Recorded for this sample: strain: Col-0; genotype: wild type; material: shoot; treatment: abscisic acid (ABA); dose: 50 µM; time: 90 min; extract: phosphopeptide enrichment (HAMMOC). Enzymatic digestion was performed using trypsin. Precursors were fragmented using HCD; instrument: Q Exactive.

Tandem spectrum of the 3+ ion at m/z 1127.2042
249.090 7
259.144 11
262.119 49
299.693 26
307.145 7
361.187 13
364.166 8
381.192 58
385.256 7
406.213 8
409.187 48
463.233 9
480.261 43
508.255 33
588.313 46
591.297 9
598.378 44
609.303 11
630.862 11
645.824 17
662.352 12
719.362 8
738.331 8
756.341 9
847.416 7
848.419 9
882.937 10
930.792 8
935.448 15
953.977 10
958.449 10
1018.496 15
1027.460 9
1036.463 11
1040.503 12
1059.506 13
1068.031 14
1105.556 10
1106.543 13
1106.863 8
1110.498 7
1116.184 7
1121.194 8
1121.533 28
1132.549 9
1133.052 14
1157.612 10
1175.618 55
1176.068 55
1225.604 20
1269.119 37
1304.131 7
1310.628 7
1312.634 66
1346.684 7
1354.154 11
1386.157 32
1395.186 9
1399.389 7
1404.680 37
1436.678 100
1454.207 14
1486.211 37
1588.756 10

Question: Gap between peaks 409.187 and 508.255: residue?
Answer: For a gap of 99.068, the match is valine (V), with residue mass 99.068.

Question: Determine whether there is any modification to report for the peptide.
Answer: Yes, it carries oxidation on M7 and deamidation on N21.

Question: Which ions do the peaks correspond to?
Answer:
- 1436.678: y26++
- 1312.634: y24++
- 381.192: a4
- 1175.618: y10
- 1176.068: y21++
- 262.119: b3
- 409.187: b4
- 588.313: y10++
- 598.378: y5
- 480.261: a5
- 1486.211: y27++
- 1404.680: y26-CH4SO++
- 1269.119: y23++
- 508.255: b5
- 1386.157: y25++
- 1121.533: precursor-NH3+++
- 299.693: y5++
- 1225.604: y22++
- 645.824: y11++
- 1018.496: y18++
- 1454.207: y27-CH4SO++
- 1133.052: y20++ isotope
- 1068.031: y19++
- 1354.154: y25-CH4SO++
- 609.303: b6
- 953.977: y17++
- 882.937: y15++
- 1157.612: y10-H2O
- 756.341: b7
- 591.297: b6-H2O
- 1132.549: y20++
- 719.362: y12++
- 1121.194: precursor-H2O+++
- 738.331: b7-H2O
- 385.256: y3
- 249.090: internal TM(+15.99)
- 847.416: y14++
- 1304.131: y24-NH3++

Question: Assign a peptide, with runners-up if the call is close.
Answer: GFGFVTM(+15.99)SSVSEVEAAAQQFN(+0.98)GYELDGRPLR
ID confidence: 99%

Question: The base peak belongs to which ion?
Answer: m/z 1436.678 is labelled y26++, which refers to the last 26 residues (TMSSVSEVEAAAQQFNGYELDGRPLR), charge 2+.

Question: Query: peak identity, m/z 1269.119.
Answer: m/z 1269.119 is labelled y23++, which refers to the last 23 residues (SVSEVEAAAQQFNGYELDGRPLR), charge 2+.

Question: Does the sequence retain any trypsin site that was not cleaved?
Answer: None present.

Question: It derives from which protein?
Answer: RNA-binding protein CP29B, chloroplastic (CP29B, Q9ZUU4), residues 133 to 163 (not unique: other genes encoding it, 2).